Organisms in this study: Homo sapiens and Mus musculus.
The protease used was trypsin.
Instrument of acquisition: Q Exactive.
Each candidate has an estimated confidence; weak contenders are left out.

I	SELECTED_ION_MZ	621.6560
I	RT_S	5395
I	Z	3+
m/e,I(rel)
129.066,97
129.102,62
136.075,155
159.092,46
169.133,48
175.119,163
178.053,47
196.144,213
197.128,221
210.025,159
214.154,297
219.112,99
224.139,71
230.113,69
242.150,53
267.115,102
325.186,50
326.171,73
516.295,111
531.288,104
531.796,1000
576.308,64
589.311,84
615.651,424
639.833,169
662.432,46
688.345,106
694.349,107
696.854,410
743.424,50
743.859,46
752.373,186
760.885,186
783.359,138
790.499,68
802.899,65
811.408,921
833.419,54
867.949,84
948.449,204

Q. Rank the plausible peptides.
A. QITQNTDYRLNPMLR - 99%

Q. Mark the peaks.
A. {"136.075": "imm Y", "175.119": "y1", "214.154": "a2", "224.139": "b2-H2O", "230.113": "internal TQ", "242.150": "b2", "325.186": "b3-H2O", "326.171": "b3-NH3", "516.295": "y4", "531.796": "y8(2+)", "589.311": "y9(2+)", "615.651": "p-H2O(3+)", "639.833": "y10(2+)", "688.345": "y11-NH3(2+)", "696.854": "y11(2+)", "743.424": "y6", "752.373": "y12-NH3(2+)", "760.885": "y12(2+)", "783.359": "b7-H2O", "802.899": "y13-NH3(2+)", "811.408": "y13(2+)", "867.949": "y14(2+)"}

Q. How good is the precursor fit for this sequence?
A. The expected m/z is 621.6562, making the error -0.4 ppm.